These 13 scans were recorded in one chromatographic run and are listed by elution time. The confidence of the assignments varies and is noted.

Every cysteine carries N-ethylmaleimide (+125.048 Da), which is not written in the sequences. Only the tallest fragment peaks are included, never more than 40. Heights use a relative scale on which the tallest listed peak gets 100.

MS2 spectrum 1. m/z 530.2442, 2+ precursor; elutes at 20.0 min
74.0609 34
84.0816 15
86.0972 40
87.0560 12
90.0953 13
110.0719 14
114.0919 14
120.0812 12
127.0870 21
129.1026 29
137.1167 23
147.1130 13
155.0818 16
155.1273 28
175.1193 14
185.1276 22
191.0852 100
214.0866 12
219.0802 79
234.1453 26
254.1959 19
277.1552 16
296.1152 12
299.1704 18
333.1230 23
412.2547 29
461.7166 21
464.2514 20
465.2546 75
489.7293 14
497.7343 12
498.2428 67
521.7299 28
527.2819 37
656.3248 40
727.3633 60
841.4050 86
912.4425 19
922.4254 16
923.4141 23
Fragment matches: 86.10 = imm L/I, 87.06 = imm N, 155.08 = b2-64, 185.13 = y1, 191.09 = a2, 219.08 = b2, 299.17 = y2, 333.12 = b3, 412.25 = y3, 498.24 = precursor-64^2, 521.73 = precursor-17^2, 527.28 = y4, 656.32 = y5, 727.36 = y6, 841.41 = y7, 912.44 = y8
Potential peptides:
  M[Oxidation]ANAEDLNR[Label:13C(6)15N(4)] | confident

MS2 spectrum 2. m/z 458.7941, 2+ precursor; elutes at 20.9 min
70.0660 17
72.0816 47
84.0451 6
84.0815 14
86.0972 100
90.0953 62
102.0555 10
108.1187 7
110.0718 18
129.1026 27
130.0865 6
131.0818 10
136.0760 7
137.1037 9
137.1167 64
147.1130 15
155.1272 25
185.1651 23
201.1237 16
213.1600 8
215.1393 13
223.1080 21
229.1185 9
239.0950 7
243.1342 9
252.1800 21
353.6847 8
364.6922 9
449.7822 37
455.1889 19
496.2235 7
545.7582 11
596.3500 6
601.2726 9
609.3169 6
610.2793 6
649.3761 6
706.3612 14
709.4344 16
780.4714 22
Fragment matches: 84.05 = imm E-18, 86.10 = imm L/I, 102.06 = imm E, 137.12 = y1-18, 155.13 = y1, 596.35 = y5, 649.38 = b6, 709.43 = y6, 780.47 = y7
Potential peptides:
  K[Label:13C(6)15N(2)]ALEQALK[Label:13C(6)15N(2)] | fairly confident

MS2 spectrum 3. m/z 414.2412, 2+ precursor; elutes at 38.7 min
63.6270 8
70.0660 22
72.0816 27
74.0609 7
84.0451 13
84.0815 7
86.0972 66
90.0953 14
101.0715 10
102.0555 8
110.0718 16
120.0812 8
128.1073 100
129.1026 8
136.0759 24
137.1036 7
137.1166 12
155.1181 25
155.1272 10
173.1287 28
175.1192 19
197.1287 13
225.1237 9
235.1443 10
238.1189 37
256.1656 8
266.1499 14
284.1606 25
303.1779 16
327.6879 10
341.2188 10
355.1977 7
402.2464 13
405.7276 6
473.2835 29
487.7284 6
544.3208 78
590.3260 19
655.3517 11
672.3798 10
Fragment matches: 72.08 = imm V, 84.05 = imm Q-17, 86.10 = imm L/I, 101.07 = imm Q, 128.11 = a1, 175.12 = y1, 256.17 = a2, 266.15 = b2-18, 284.16 = b2, 303.18 = y3, 355.20 = b3, 402.25 = y4, 405.73 = precursor-17^2, 473.28 = y5, 544.32 = y6, 655.35 = y7-17, 672.38 = y7
Potential peptides:
  [Acetyl]-LQAAVGAR | fairly confident

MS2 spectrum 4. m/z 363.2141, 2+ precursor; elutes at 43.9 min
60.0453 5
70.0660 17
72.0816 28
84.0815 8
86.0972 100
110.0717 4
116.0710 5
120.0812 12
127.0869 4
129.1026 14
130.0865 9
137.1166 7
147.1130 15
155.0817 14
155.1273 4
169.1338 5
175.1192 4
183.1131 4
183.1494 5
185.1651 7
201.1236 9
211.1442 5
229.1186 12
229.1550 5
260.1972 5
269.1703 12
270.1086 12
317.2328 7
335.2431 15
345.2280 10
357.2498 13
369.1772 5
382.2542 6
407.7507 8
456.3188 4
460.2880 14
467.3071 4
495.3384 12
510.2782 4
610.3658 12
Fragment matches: 70.07 = imm P, 72.08 = imm V, 84.08 = imm K-17, 86.10 = imm L/I, 129.10 = y1-18, 130.09 = y1-17, 147.11 = y1, 183.15 = internal LP-28, 201.12 = internal EV-28, 211.14 = internal LP, 229.12 = internal EV, 270.11 = b3, 357.25 = y3, 369.18 = b4, 456.32 = y4
Potential peptides:
  [Delta:H(2)C(2)]-GGEVLPK | leaning

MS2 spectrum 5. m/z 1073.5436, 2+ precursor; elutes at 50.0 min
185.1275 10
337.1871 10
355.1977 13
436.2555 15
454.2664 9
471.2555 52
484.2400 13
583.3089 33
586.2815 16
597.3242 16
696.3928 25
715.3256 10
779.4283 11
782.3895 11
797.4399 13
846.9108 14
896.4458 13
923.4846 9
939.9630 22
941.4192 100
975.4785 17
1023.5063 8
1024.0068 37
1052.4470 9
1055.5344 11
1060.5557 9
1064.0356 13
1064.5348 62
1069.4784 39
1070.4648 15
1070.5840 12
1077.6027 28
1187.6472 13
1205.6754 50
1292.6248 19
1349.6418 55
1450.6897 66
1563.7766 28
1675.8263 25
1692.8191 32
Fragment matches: 185.13 = y1, 337.19 = b4-18, 355.20 = b4, 436.26 = b5-18, 454.27 = b5, 471.26 = y4, 484.24 = internal PASVE, 583.31 = b6, 586.28 = y5, 597.32 = internal PASVEI, 696.39 = b7, 715.33 = y6, 779.43 = b8-18, 782.39 = y14^2, 797.44 = b8, 846.91 = y15^2, 896.45 = y16^2, 923.48 = b10-18, 939.96 = y17^2, 941.42 = y8, 975.48 = y18^2, 1024.01 = y19^2, 1052.45 = y9-17, 1064.53 = precursor-18^2, 1069.48 = y9, 1077.60 = b11, 1187.65 = b12-18, 1292.62 = y11, 1349.64 = y12, 1450.69 = y13, 1563.78 = y14, 1675.83 = b16, 1692.82 = y15
Potential peptides:
  VPASVEITGSK[Label:13C(6)15N(2)]QPEEDTNAR[Label:13C(6)15N(4)] | confident

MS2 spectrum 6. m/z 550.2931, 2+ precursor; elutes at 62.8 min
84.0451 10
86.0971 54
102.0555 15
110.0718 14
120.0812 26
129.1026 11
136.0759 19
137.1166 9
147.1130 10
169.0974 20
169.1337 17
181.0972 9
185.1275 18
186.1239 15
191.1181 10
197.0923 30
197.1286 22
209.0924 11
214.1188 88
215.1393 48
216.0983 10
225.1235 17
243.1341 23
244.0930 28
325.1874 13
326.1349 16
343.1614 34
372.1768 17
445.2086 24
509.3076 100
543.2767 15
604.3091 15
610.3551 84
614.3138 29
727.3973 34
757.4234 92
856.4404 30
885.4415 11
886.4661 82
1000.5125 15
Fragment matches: 84.05 = imm E-18, 86.10 = imm L/I, 102.06 = imm E, 120.08 = imm F, 185.13 = y1, 186.12 = a2, 197.09 = b2-17, 214.12 = b2, 216.10 = internal NE-28, 244.09 = internal NE, 325.19 = internal PNL, 326.13 = b3-17, 343.16 = b3, 509.31 = y4, 610.36 = y5, 757.42 = y6, 886.47 = y7, 1000.51 = y8
Potential peptides:
  VNEFTPNLR[Label:13C(6)15N(4)] | confident

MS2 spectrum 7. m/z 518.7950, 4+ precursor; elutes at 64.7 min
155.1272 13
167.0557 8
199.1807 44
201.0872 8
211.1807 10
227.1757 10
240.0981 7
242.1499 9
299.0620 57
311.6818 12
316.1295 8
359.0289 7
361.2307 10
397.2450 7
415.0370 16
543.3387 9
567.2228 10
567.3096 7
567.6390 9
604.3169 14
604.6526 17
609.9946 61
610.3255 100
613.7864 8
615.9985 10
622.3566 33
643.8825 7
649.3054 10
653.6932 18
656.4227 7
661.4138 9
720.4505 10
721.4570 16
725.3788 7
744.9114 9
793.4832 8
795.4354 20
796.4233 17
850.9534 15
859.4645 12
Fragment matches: 155.13 = y1, 199.18 = a2, 227.18 = b2, 397.25 = y6^2, 543.34 = y4, 567.31 = b5-17, 616.00 = y15^3, 643.88 = y10^2, 653.69 = y16^3, 656.42 = y5, 744.91 = y12^2, 793.48 = y6, 795.44 = y13^2, 850.95 = y14-17^2, 859.46 = y14^2
Potential peptides:
  IIQQTSDK[Label:13C(6)15N(2)]QTQHLFQLK[Label:13C(6)15N(2)] | confident

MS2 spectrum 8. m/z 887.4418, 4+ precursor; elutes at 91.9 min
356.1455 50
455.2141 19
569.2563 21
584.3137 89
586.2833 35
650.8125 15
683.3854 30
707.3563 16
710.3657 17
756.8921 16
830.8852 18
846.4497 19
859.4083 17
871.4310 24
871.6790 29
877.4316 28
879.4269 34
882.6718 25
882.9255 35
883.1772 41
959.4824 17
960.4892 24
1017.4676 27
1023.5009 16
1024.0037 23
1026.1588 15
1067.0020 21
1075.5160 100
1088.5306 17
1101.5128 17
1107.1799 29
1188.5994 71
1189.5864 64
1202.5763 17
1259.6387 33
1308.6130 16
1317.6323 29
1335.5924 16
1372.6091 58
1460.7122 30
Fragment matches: 650.81 = b11^2, 707.36 = b12^2, 756.89 = b13^2, 882.67 = precursor-18^4, 882.93 = precursor-17^4, 883.18 = precursor-17^4+i, 1017.47 = y17^2, 1023.50 = b18^2, 1024.00 = b18^2+i, 1067.00 = y18^2, 1107.18 = y28^3, 1202.58 = y21^2, 1308.61 = y11-64, 1372.61 = y11
Potential peptides:
  LLEDYKNEHGTIVGYQNAKPYEGENLM[Oxidation]FEK via the M+1 peak | tentative

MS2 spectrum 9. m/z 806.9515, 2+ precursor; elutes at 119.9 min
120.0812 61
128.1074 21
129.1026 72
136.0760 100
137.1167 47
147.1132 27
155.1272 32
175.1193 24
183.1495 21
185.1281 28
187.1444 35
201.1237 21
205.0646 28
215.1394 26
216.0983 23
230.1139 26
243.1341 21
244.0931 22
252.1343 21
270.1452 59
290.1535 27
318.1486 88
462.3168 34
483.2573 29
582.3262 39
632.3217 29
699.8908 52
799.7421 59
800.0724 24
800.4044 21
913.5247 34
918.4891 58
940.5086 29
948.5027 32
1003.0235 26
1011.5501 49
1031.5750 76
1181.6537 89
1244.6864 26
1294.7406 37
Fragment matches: 128.11 = a1, 129.10 = y1-18, 147.11 = y1, 252.13 = b2-18, 270.15 = b2, 483.26 = b4, 582.33 = b5, 918.49 = y8, 1031.58 = y9, 1244.69 = y11
Potential peptides:
  [Acetyl]-LNVNVISDTQVLQK | doubtful

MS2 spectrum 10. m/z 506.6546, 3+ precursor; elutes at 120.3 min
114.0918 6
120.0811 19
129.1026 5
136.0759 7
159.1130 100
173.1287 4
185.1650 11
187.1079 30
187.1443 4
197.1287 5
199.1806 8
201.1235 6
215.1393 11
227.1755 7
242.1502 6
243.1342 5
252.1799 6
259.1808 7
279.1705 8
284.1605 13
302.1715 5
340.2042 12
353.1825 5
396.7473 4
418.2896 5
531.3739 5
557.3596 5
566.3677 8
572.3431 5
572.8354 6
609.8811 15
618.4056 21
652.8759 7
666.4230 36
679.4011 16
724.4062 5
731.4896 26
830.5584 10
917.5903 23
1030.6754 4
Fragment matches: 159.11 = a2, 173.13 = internal LS-28, 187.11 = b2, 187.14 = internal TL-28, 197.13 = internal TL-18, 201.12 = internal LS, 215.14 = internal TL, 252.18 = y2, 284.16 = internal LST-18, 302.17 = internal LST, 418.29 = y3, 531.37 = y4, 557.36 = y10-18^2, 566.37 = y10^2, 609.88 = y11^2, 618.41 = y5, 666.42 = y12^2, 731.49 = y6, 830.56 = y7, 917.59 = y8, 1030.68 = y9
Potential peptides:
  SVLSTLSVLSIR[Label:13C(6)15N(4)]PK[Label:13C(6)15N(2)] | confident

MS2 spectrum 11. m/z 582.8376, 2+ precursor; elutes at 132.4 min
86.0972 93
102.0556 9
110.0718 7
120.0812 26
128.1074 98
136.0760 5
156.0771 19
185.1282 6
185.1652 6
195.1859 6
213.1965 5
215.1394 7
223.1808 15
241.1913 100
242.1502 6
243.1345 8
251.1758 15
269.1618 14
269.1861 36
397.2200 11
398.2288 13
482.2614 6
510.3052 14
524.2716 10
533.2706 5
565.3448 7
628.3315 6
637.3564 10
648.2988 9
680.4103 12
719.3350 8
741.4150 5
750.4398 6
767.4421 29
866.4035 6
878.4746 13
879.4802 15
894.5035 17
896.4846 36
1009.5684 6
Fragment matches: 86.10 = imm L/I, 102.06 = imm E, 110.07 = imm H, 128.11 = a1, 156.08 = y1, 215.14 = internal LE-28, 241.19 = a2, 242.15 = internal IQ, 243.13 = internal LE, 251.18 = b2-18, 269.16 = y2, 269.19 = b2, 397.22 = y3, 398.23 = b3, 510.31 = y4, 524.27 = b5-18, 637.36 = b6-18, 680.41 = y6, 750.44 = b7-18, 767.44 = y7, 878.47 = y8-18, 879.48 = b8-17, 896.48 = y8, 1009.57 = y9
Potential peptides:
  [Acetyl]-LLESGIIQIH | leaning

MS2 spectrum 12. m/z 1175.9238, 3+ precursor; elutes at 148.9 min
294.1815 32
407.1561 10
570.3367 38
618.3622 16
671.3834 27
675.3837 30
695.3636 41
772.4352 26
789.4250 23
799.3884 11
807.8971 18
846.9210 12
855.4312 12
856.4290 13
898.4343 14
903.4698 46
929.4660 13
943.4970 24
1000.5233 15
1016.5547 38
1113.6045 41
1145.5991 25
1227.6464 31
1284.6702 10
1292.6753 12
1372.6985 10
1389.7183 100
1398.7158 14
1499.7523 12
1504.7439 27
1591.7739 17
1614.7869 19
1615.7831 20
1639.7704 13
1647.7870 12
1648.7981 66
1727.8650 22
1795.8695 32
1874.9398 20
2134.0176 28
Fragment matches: 294.18 = y2, 407.16 = internal FGSD, 570.34 = b5, 618.36 = y5, 671.38 = b6, 675.38 = y6, 695.36 = y12^2, 772.44 = b7, 789.43 = y7, 799.39 = b16-17^2, 807.90 = b16^2, 855.43 = b17-18^2, 898.43 = y16^2, 903.47 = y8, 929.47 = b18-17^2, 943.50 = b9, 1000.52 = b10, 1016.55 = y9, 1113.60 = b11, 1145.60 = y10, 1227.65 = b12, 1284.67 = b13, 1292.68 = y11, 1372.70 = y12-17, 1389.72 = y12, 1398.72 = b14, 1499.75 = b15, 1504.74 = y13, 1591.77 = y14, 1614.79 = b16, 1615.78 = b16+i, 1648.80 = y15, 1727.87 = b17, 1795.87 = y16, 1874.94 = b18, 2134.02 = b21
Potential peptides:
  RLNSVTTGNGLNGNTDLFGSDPFELNNGPNIFK via the M+3 peak | confident

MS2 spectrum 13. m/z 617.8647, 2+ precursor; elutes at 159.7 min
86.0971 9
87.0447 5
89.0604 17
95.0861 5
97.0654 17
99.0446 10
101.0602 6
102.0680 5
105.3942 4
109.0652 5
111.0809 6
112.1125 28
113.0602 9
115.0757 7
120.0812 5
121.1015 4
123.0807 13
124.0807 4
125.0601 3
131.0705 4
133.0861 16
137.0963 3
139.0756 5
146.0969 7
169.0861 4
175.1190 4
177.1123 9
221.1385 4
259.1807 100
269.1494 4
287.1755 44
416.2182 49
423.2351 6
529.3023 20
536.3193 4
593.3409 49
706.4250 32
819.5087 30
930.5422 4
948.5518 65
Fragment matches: 86.10 = imm L/I, 120.08 = imm F, 146.10 = a1, 175.12 = y1, 259.18 = a2, 287.18 = b2, 416.22 = b3, 423.24 = y3, 529.30 = b4, 536.32 = y4, 593.34 = y5, 706.43 = y6, 819.51 = y7, 930.54 = y8-18, 948.55 = y8
Potential peptides:
  [Delta:H(2)C(2)]-FLELLGITFR | leaning

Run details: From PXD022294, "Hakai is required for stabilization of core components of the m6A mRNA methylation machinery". Sample organism: Drosophila melanogaster. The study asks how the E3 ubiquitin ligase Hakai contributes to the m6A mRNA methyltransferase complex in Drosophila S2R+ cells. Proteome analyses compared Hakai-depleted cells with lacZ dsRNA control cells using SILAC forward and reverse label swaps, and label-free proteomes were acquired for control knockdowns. Sample details: strain: S2R+; material: cells; silac mix: Hakai knockdown (heavy) vs lacZ control knockdown (light), forward. enzyme=trypsin. Instrument: Q Exactive Plus, HCD.